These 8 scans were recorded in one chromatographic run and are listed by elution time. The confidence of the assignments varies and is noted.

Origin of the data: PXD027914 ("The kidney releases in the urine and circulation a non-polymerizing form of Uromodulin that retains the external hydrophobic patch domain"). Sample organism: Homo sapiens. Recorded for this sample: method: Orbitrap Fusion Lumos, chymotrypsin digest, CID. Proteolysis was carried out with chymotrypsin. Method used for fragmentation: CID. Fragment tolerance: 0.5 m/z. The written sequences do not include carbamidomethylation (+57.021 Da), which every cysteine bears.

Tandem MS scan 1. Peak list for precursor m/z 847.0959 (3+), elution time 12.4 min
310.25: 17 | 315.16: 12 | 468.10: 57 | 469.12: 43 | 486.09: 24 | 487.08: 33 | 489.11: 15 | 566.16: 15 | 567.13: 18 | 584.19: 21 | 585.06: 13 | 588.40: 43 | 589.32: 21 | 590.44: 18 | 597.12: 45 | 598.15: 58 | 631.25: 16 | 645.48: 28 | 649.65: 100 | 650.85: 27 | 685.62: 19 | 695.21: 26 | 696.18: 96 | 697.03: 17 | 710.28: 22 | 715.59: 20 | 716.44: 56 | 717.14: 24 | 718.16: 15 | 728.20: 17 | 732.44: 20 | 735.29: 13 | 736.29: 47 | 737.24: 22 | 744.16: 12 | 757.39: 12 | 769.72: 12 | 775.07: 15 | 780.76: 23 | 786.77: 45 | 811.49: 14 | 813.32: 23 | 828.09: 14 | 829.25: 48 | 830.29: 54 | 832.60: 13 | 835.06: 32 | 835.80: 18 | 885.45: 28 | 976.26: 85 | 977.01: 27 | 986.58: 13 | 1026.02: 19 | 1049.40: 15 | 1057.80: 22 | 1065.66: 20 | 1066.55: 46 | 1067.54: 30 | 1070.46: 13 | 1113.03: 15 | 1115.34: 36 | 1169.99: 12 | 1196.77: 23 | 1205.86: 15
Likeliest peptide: KADSSPVKAGVETTTPSKQSNN[Deamidated]KY picked at isotope +1 - moderate or KADSSPVKAGVETTTPSKQ[Deamidated]SNNKY picked at isotope +1 - very low
Peaks accounted for under the best match:
310.25: 17 <y2> | 315.16: 12 <b3> | 468.10: 57 <?> | 469.12: 43 <?> | 486.09: 24 <?> | 487.08: 33 <?> | 489.11: 15 <b5> | 566.16: 15 <?> | 567.13: 18 <?> | 584.19: 21 <?> | 585.06: 13 <?> | 588.40: 43 <?> | 589.32: 21 <?> | 590.44: 18 <?> | 597.12: 45 <?> | 598.15: 58 <?> | 631.25: 16 <?> | 645.48: 28 <?> | 649.65: 100 <?> | 650.85: 27 <?> | 685.62: 19 <y12++> | 695.21: 26 <?> | 696.18: 96 <?> | 697.03: 17 <?> | 710.28: 22 <?> | 715.59: 20 <?> | 716.44: 56 <?> | 717.14: 24 <?> | 718.16: 15 <?> | 728.20: 17 <?> | 732.44: 20 <?> | 735.29: 13 <?> | 736.29: 47 <?> | 737.24: 22 <?> | 744.16: 12 <?> | 757.39: 12 <?> | 769.72: 12 <?> | 775.07: 15 <?> | 780.76: 23 <?> | 786.77: 45 <b23+++> | 811.49: 14 <?> | 813.32: 23 <b8> | 828.09: 14 <y15++> | 829.25: 48 <b17++> | 830.29: 54 <?> | 832.60: 13 <?> | 835.06: 32 <?> | 835.80: 18 <?> | 885.45: 28 <?> | 976.26: 85 <?> | 977.01: 27 <y18++> | 986.58: 13 <?> | 1026.02: 19 <y19++> | 1049.40: 15 <?> | 1057.80: 22 <b21++> | 1065.66: 20 <?> | 1066.55: 46 <y9> | 1067.54: 30 <y9 iso1> | 1070.46: 13 <?> | 1113.03: 15 <y21++> | 1115.34: 36 <b22++> | 1169.99: 12 <y22++ or b23-H2O++> | 1196.77: 23 <?> | 1205.86: 15 <y23++>

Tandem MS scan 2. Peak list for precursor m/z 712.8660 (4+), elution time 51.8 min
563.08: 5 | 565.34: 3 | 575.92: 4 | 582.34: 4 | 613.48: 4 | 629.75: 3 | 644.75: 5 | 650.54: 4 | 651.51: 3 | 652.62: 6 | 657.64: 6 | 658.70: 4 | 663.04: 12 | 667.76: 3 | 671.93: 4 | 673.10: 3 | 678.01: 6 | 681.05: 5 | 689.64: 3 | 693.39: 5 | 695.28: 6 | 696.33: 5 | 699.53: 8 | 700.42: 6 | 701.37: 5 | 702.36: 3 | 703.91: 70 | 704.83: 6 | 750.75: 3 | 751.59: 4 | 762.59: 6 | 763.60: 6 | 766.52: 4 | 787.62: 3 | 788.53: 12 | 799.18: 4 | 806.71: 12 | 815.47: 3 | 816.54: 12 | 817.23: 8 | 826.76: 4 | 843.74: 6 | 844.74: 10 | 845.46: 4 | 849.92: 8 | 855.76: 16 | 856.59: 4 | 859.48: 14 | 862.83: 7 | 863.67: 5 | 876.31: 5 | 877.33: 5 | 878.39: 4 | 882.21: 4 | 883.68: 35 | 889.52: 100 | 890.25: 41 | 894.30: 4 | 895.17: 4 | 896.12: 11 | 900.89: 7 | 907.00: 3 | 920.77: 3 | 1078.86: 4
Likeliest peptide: SWKYKN[Deamidated]NSDISSTRGFPSVLRGGKY - low or SWKYKNN[Deamidated]SDISSTRGFPSVLRGGKY - very low
Source protein: Immunoglobulin heavy constant mu (IGHM, P01871); Residues: 41-65
Peaks accounted for under the best match:
563.08: 5 <?> | 565.34: 3 <b4> | 575.92: 4 <?> | 582.34: 4 <?> | 613.48: 4 <?> | 629.75: 3 <?> | 644.75: 5 <?> | 650.54: 4 <?> | 651.51: 3 <?> | 652.62: 6 <?> | 657.64: 6 <?> | 658.70: 4 <?> | 663.04: 12 <b11++> | 667.76: 3 <?> | 671.93: 4 <?> | 673.10: 3 <?> | 678.01: 6 <?> | 681.05: 5 <?> | 689.64: 3 <?> | 693.39: 5 <?> | 695.28: 6 <?> | 696.33: 5 <?> | 699.53: 8 <?> | 700.42: 6 <?> | 701.37: 5 <?> | 702.36: 3 <?> | 703.91: 70 <?> | 704.83: 6 <?> | 750.75: 3 <?> | 751.59: 4 <?> | 762.59: 6 <?> | 763.60: 6 <?> | 766.52: 4 <?> | 787.62: 3 <?> | 788.53: 12 <?> | 799.18: 4 <?> | 806.71: 12 <y15++> | 815.47: 3 <?> | 816.54: 12 <y22+++> | 817.23: 8 <?> | 826.76: 4 <?> | 843.74: 6 <?> | 844.74: 10 <?> | 845.46: 4 <?> | 849.92: 8 <?> | 855.76: 16 <?> | 856.59: 4 <?> | 859.48: 14 <y23+++> | 862.83: 7 <?> | 863.67: 5 <?> | 876.31: 5 <?> | 877.33: 5 <?> | 878.39: 4 <?> | 882.21: 4 <?> | 883.68: 35 <?> | 889.52: 100 <?> | 890.25: 41 <b24+++> | 894.30: 4 <?> | 895.17: 4 <?> | 896.12: 11 <?> | 900.89: 7 <?> | 907.00: 3 <?> | 920.77: 3 <?> | 1078.86: 4 <?>

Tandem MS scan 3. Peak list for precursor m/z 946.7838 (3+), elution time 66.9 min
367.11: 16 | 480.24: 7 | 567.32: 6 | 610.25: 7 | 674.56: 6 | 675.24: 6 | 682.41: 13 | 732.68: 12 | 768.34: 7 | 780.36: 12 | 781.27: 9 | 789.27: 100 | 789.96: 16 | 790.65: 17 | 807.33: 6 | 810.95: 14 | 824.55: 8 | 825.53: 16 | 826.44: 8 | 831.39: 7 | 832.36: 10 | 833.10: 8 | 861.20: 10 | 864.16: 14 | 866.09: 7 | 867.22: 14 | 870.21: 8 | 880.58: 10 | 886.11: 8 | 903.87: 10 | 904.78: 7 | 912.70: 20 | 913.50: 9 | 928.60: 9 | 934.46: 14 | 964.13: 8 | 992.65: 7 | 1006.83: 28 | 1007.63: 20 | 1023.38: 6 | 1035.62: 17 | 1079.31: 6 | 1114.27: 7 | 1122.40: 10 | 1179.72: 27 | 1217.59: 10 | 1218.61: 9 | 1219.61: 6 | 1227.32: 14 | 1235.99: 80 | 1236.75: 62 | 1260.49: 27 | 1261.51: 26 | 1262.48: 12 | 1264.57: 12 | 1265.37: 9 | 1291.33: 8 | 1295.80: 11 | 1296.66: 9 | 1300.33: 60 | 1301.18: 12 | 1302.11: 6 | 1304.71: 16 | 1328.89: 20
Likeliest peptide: TQPPSVSGAPGQ[Deamidated]RVTISCTGSSSNIGAGY picked at isotope +1 - moderate or TQPPSVSGAPGQRVTISCTGSSSN[Deamidated]IGAGY picked at isotope +1 - very low
Peaks accounted for under the best match:
367.11: 16 <y4> | 480.24: 7 <y5> | 567.32: 6 <?> | 610.25: 7 <b6> | 674.56: 6 <?> | 675.24: 6 <?> | 682.41: 13 <b14++> | 732.68: 12 <?> | 768.34: 7 <y8> | 780.36: 12 <b16-H2O++> | 781.27: 9 <?> | 789.27: 100 <b16++> | 789.96: 16 <?> | 790.65: 17 <?> | 807.33: 6 <b9-H2O> | 810.95: 14 <?> | 824.55: 8 <?> | 825.53: 16 <b9> | 826.44: 8 <b9 iso1> | 831.39: 7 <?> | 832.36: 10 <?> | 833.10: 8 <b17++> | 861.20: 10 <?> | 864.16: 14 <?> | 866.09: 7 <?> | 867.22: 14 <?> | 870.21: 8 <?> | 880.58: 10 <?> | 886.11: 8 <?> | 903.87: 10 <?> | 904.78: 7 <?> | 912.70: 20 <?> | 913.50: 9 <?> | 928.60: 9 <?> | 934.46: 14 <?> | 964.13: 8 <?> | 992.65: 7 <?> | 1006.83: 28 <y20++> | 1007.63: 20 <?> | 1023.38: 6 <?> | 1035.62: 17 <b21++> | 1079.31: 6 <?> | 1114.27: 7 <?> | 1122.40: 10 <b23++> | 1179.72: 27 <b24++> | 1217.59: 10 <?> | 1218.61: 9 <?> | 1219.61: 6 <?> | 1227.32: 14 <?> | 1235.99: 80 <b25++> | 1236.75: 62 <?> | 1260.49: 27 <y13> | 1261.51: 26 <y13 iso1> | 1262.48: 12 <?> | 1264.57: 12 <b13 or b26++> | 1265.37: 9 <?> | 1291.33: 8 <b27-H2O++> | 1295.80: 11 <?> | 1296.66: 9 <?> | 1300.33: 60 <b27++> | 1301.18: 12 <?> | 1302.11: 6 <?> | 1304.71: 16 <y27++> | 1328.89: 20 <b28++>

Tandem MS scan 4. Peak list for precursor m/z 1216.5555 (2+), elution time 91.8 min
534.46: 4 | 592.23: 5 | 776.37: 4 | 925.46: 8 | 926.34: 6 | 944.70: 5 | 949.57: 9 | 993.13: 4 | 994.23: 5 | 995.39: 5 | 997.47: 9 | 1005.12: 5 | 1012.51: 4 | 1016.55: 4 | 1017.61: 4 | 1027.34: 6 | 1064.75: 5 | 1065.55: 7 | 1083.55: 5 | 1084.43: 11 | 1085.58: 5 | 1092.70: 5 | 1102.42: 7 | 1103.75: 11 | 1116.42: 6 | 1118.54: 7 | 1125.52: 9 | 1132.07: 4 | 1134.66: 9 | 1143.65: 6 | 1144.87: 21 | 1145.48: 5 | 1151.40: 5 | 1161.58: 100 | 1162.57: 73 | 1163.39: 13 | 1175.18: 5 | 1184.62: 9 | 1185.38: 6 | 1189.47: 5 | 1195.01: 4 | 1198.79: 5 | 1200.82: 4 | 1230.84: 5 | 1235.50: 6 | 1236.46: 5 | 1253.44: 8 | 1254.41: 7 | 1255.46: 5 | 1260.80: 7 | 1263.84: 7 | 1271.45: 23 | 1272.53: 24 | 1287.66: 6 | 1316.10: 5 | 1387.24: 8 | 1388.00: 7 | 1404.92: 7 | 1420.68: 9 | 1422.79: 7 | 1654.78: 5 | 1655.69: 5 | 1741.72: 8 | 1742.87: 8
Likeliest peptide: TFQQN[Deamidated]ASSM[Oxidation]CVPDQDTAIRVF - low or TFQQ[Deamidated]NASSM[Oxidation]CVPDQDTAIRVF - very low or TFQ[Deamidated]QNASSM[Oxidation]CVPDQDTAIRVF - very low
Peaks accounted for under the best match:
534.46: 4 <y4> | 592.23: 5 <a5> | 776.37: 4 <?> | 925.46: 8 <?> | 926.34: 6 <?> | 944.70: 5 <?> | 949.57: 9 <y8> | 993.13: 4 <?> | 994.23: 5 <?> | 995.39: 5 <b9-NH3> | 997.47: 9 <?> | 1005.12: 5 <?> | 1012.51: 4 <b9> | 1016.55: 4 <?> | 1017.61: 4 <?> | 1027.34: 6 <?> | 1064.75: 5 <?> | 1065.55: 7 <?> | 1083.55: 5 <?> | 1084.43: 11 <b19++> | 1085.58: 5 <?> | 1092.70: 5 <?> | 1102.42: 7 <?> | 1103.75: 11 <?> | 1116.42: 6 <?> | 1118.54: 7 <?> | 1125.52: 9 <?> | 1132.07: 4 <?> | 1134.66: 9 <?> | 1143.65: 6 <y10-H2O> | 1144.87: 21 <?> | 1145.48: 5 <?> | 1151.40: 5 <?> | 1161.58: 100 <y10> | 1162.57: 73 <y10 iso1> | 1163.39: 13 <?> | 1175.18: 5 <?> | 1184.62: 9 <?> | 1185.38: 6 <?> | 1189.47: 5 <?> | 1195.01: 4 <?> | 1198.79: 5 <?> | 1200.82: 4 <?> | 1230.84: 5 <?> | 1235.50: 6 <?> | 1236.46: 5 <?> | 1253.44: 8 <b11-H2O> | 1254.41: 7 <?> | 1255.46: 5 <?> | 1260.80: 7 <?> | 1263.84: 7 <?> | 1271.45: 23 <b11> | 1272.53: 24 <?> | 1287.66: 6 <?> | 1316.10: 5 <?> | 1387.24: 8 <?> | 1388.00: 7 <?> | 1404.92: 7 <?> | 1420.68: 9 <y12> | 1422.79: 7 <?> | 1654.78: 5 <y14> | 1655.69: 5 <y14 iso1> | 1741.72: 8 <y15> | 1742.87: 8 <y15 iso1>

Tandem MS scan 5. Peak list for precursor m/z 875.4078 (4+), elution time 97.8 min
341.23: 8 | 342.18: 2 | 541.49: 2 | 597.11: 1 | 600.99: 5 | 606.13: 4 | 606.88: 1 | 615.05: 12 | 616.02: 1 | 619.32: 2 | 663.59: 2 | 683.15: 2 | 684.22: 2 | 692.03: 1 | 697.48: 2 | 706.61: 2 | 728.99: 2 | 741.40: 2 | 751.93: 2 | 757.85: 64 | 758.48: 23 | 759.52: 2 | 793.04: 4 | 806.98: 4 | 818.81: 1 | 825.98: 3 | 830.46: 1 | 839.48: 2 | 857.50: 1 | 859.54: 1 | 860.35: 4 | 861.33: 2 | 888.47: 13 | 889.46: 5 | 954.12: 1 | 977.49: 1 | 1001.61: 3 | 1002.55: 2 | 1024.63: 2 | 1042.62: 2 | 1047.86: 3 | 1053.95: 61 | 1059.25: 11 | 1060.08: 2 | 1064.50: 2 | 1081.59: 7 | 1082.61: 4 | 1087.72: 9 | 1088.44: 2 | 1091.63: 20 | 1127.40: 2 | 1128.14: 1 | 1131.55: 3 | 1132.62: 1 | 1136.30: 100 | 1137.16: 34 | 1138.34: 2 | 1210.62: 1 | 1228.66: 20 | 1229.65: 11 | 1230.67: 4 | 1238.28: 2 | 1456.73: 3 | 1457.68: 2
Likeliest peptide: NLLPEKDLTGFPGPLNDQDNEDCINRHN[Deamidated]VY - very low or NLLPEKDLTGFPGPLNDQDNEDCIN[Deamidated]RHNVY - very low or NLLPEKDLTGFPGPLNDQDN[Deamidated]EDCINRHNVY - very low or NLLPEKDLTGFPGPLNDQ[Deamidated]DNEDCINRHNVY - very low
Peaks accounted for under the best match:
341.23: 8 <b3> | 342.18: 2 <?> | 541.49: 2 <?> | 597.11: 1 <?> | 600.99: 5 <?> | 606.13: 4 <?> | 606.88: 1 <?> | 615.05: 12 <b11++> | 616.02: 1 <?> | 619.32: 2 <?> | 663.59: 2 <b12++> | 683.15: 2 <?> | 684.22: 2 <?> | 692.03: 1 <?> | 697.48: 2 <?> | 706.61: 2 <?> | 728.99: 2 <?> | 741.40: 2 <?> | 751.93: 2 <?> | 757.85: 64 <y19+++> | 758.48: 23 <?> | 759.52: 2 <?> | 793.04: 4 <?> | 806.98: 4 <y20+++> | 818.81: 1 <?> | 825.98: 3 <y21+++> | 830.46: 1 <?> | 839.48: 2 <?> | 857.50: 1 <?> | 859.54: 1 <?> | 860.35: 4 <?> | 861.33: 2 <?> | 888.47: 13 <?> | 889.46: 5 <?> | 954.12: 1 <?> | 977.49: 1 <?> | 1001.61: 3 <y16-H2O++> | 1002.55: 2 <?> | 1024.63: 2 <b9> | 1042.62: 2 <?> | 1047.86: 3 <?> | 1053.95: 61 <y27+++> | 1059.25: 11 <y17++> | 1060.08: 2 <?> | 1064.50: 2 <?> | 1081.59: 7 <b10> | 1082.61: 4 <b10 iso1> | 1087.72: 9 <y18++> | 1088.44: 2 <?> | 1091.63: 20 <y28+++> | 1127.40: 2 <?> | 1128.14: 1 <?> | 1131.55: 3 <?> | 1132.62: 1 <?> | 1136.30: 100 <y19++> | 1137.16: 34 <?> | 1138.34: 2 <?> | 1210.62: 1 <?> | 1228.66: 20 <b11> | 1229.65: 11 <b11 iso1> | 1230.67: 4 <?> | 1238.28: 2 <?> | 1456.73: 3 <?> | 1457.68: 2 <?>

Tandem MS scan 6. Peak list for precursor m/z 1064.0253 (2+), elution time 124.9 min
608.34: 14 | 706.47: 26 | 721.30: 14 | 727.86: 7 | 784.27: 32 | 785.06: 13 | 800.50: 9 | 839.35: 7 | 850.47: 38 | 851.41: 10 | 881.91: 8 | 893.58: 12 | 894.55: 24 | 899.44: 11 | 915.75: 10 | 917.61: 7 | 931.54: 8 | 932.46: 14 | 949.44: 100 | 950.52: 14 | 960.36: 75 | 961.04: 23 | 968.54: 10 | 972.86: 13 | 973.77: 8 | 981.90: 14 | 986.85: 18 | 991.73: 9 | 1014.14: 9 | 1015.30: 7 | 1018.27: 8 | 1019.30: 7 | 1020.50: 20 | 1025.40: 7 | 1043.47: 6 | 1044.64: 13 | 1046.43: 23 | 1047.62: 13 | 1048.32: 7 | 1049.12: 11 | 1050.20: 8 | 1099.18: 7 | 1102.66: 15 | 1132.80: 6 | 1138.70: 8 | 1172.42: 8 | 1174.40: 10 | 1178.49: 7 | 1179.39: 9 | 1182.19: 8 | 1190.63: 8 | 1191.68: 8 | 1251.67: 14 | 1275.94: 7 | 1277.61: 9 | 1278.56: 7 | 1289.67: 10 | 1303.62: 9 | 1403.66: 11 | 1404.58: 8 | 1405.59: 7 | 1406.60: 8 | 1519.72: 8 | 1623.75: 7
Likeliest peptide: NAESN[Deamidated]GSYLQLVEISRAQF - moderate or N[Deamidated]AESNGSYLQLVEISRAQF - very low
Source protein: Alpha-2-HS-glycoprotein (AHSG, P12763); Residues: 172-190
Peaks accounted for under the best match:
608.34: 14 <y5> | 706.47: 26 <?> | 721.30: 14 <y6> | 727.86: 7 <?> | 784.27: 32 <?> | 785.06: 13 <?> | 800.50: 9 <?> | 839.35: 7 <?> | 850.47: 38 <y7> | 851.41: 10 <y7 iso1> | 881.91: 8 <?> | 893.58: 12 <?> | 894.55: 24 <?> | 899.44: 11 <?> | 915.75: 10 <?> | 917.61: 7 <b17++> | 931.54: 8 <y8-H2O> | 932.46: 14 <y8-NH3> | 949.44: 100 <y8> | 950.52: 14 <y8 iso1> | 960.36: 75 <?> | 961.04: 23 <?> | 968.54: 10 <?> | 972.86: 13 <?> | 973.77: 8 <?> | 981.90: 14 <?> | 986.85: 18 <?> | 991.73: 9 <?> | 1014.14: 9 <?> | 1015.30: 7 <?> | 1018.27: 8 <?> | 1019.30: 7 <?> | 1020.50: 20 <?> | 1025.40: 7 <?> | 1043.47: 6 <?> | 1044.64: 13 <y9-H2O> | 1046.43: 23 <?> | 1047.62: 13 <?> | 1048.32: 7 <b10-NH3> | 1049.12: 11 <?> | 1050.20: 8 <?> | 1099.18: 7 <?> | 1102.66: 15 <?> | 1132.80: 6 <?> | 1138.70: 8 <?> | 1172.42: 8 <?> | 1174.40: 10 <?> | 1178.49: 7 <b11> | 1179.39: 9 <?> | 1182.19: 8 <?> | 1190.63: 8 <y10> | 1191.68: 8 <?> | 1251.67: 14 <?> | 1275.94: 7 <?> | 1277.61: 9 <b12> | 1278.56: 7 <b12 iso1> | 1289.67: 10 <?> | 1303.62: 9 <y11> | 1403.66: 11 <?> | 1404.58: 8 <?> | 1405.59: 7 <?> | 1406.60: 8 <b13> | 1519.72: 8 <b14> | 1623.75: 7 <?>

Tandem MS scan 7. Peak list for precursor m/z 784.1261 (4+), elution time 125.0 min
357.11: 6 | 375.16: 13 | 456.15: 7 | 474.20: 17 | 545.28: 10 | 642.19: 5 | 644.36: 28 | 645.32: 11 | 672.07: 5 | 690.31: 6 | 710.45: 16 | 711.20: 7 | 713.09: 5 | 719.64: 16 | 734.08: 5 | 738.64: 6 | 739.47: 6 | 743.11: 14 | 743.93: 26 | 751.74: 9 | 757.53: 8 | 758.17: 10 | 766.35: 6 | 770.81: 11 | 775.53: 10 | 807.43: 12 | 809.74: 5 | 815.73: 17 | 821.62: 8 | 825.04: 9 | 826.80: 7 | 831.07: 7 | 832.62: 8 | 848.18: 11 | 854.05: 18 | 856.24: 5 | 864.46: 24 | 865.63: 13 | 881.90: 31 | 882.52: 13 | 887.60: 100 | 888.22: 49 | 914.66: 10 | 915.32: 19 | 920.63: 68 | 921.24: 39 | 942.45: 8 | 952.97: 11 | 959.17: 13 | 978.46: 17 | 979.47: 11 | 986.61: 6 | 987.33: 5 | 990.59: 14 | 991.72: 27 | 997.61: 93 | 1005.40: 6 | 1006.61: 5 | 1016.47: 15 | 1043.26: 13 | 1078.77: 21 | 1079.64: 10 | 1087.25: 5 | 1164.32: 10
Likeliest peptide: SGN[Deamidated]DVTDISDDRFPKPPEIANGYVEHLF - high
Modifications: deamidation on N3; Formula: C139H205N35O48; Monoisotopic mass: 3132.4676 Da; Source protein: Haptoglobin-related protein (HPR, P00739); Residues: 22-49
Peaks accounted for:
357.11: 6 <b4-H2O> | 375.16: 13 <b4> | 456.15: 7 <b5-H2O> | 474.20: 17 <b5> | 545.28: 10 <y4> | 642.19: 5 <?> | 644.36: 28 <y5> | 645.32: 11 <y5 iso1> | 672.07: 5 <?> | 690.31: 6 <b7> | 710.45: 16 <?> | 711.20: 7 <?> | 713.09: 5 <?> | 719.64: 16 <b20+++> | 734.08: 5 <?> | 738.64: 6 <?> | 739.47: 6 <?> | 743.11: 14 <?> | 743.93: 26 <?> | 751.74: 9 <?> | 757.53: 8 <?> | 758.17: 10 <?> | 766.35: 6 <?> | 770.81: 11 <?> | 775.53: 10 <?> | 807.43: 12 <y6> | 809.74: 5 <?> | 815.73: 17 <?> | 821.62: 8 <?> | 825.04: 9 <b15++> | 826.80: 7 <?> | 831.07: 7 <?> | 832.62: 8 <?> | 848.18: 11 <?> | 854.05: 18 <y22+++> | 856.24: 5 <y15++> | 864.46: 24 <y7> | 865.63: 13 <y7 iso1> | 881.90: 31 <?> | 882.52: 13 <?> | 887.60: 100 <y23+++> | 888.22: 49 <?> | 914.66: 10 <?> | 915.32: 19 <?> | 920.63: 68 <y24+++ or y16-H2O++> | 921.24: 39 <?> | 942.45: 8 <?> | 952.97: 11 <?> | 959.17: 13 <?> | 978.46: 17 <y8> | 979.47: 11 <y8 iso1> | 986.61: 6 <b18++> | 987.33: 5 <b10-H2O> | 990.59: 14 <?> | 991.72: 27 <?> | 997.61: 93 <y26+++> | 1005.40: 6 <b10> | 1006.61: 5 <?> | 1016.47: 15 <y27+++> | 1043.26: 13 <b19++> | 1078.77: 21 <b20++> | 1079.64: 10 <?> | 1087.25: 5 <?> | 1164.32: 10 <b22++>

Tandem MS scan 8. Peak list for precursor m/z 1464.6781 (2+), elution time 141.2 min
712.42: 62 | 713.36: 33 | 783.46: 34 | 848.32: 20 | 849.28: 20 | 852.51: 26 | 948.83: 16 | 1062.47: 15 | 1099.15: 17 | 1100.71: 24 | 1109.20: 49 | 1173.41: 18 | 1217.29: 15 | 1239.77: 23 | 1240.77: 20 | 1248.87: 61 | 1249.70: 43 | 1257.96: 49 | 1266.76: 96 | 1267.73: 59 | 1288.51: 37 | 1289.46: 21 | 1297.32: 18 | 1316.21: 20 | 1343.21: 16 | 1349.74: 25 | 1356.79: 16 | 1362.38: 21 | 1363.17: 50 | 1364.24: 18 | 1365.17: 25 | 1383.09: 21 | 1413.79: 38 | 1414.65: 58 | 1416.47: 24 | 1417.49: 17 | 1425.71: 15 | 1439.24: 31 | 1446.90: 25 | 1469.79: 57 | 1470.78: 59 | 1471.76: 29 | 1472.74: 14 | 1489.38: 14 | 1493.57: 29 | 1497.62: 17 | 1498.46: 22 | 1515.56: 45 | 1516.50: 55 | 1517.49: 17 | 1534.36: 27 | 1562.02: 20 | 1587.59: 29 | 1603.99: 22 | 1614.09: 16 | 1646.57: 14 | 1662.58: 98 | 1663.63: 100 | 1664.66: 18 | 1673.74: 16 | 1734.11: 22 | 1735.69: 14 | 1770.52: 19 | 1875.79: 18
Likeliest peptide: CGNMDRNPNNDQVFPN[Deamidated]GTLAPSIPIW - moderate
Peaks accounted for:
712.42: 62 <y6> | 713.36: 33 <y6 iso1> | 783.46: 34 <y7> | 848.32: 20 <b7> | 849.28: 20 <?> | 852.51: 26 <?> | 948.83: 16 <?> | 1062.47: 15 <?> | 1099.15: 17 <?> | 1100.71: 24 <?> | 1109.20: 49 <b20++> | 1173.41: 18 <b10> | 1217.29: 15 <?> | 1239.77: 23 <?> | 1240.77: 20 <?> | 1248.87: 61 <?> | 1249.70: 43 <?> | 1257.96: 49 <?> | 1266.76: 96 <y12> | 1267.73: 59 <y12 iso1> | 1288.51: 37 <b11> | 1289.46: 21 <b11 iso1> | 1297.32: 18 <?> | 1316.21: 20 <?> | 1343.21: 16 <?> | 1349.74: 25 <?> | 1356.79: 16 <?> | 1362.38: 21 <?> | 1363.17: 50 <?> | 1364.24: 18 <?> | 1365.17: 25 <?> | 1383.09: 21 <?> | 1413.79: 38 <y13> | 1414.65: 58 <?> | 1416.47: 24 <b12> | 1417.49: 17 <b12 iso1> | 1425.71: 15 <?> | 1439.24: 31 <?> | 1446.90: 25 <?> | 1469.79: 57 <?> | 1470.78: 59 <?> | 1471.76: 29 <?> | 1472.74: 14 <?> | 1489.38: 14 <?> | 1493.57: 29 <?> | 1497.62: 17 <b13-H2O> | 1498.46: 22 <?> | 1515.56: 45 <b13> | 1516.50: 55 <?> | 1517.49: 17 <?> | 1534.36: 27 <?> | 1562.02: 20 <?> | 1587.59: 29 <?> | 1603.99: 22 <?> | 1614.09: 16 <?> | 1646.57: 14 <?> | 1662.58: 98 <b14> | 1663.63: 100 <b14 iso1> | 1664.66: 18 <?> | 1673.74: 16 <?> | 1734.11: 22 <?> | 1735.69: 14 <?> | 1770.52: 19 <?> | 1875.79: 18 <?>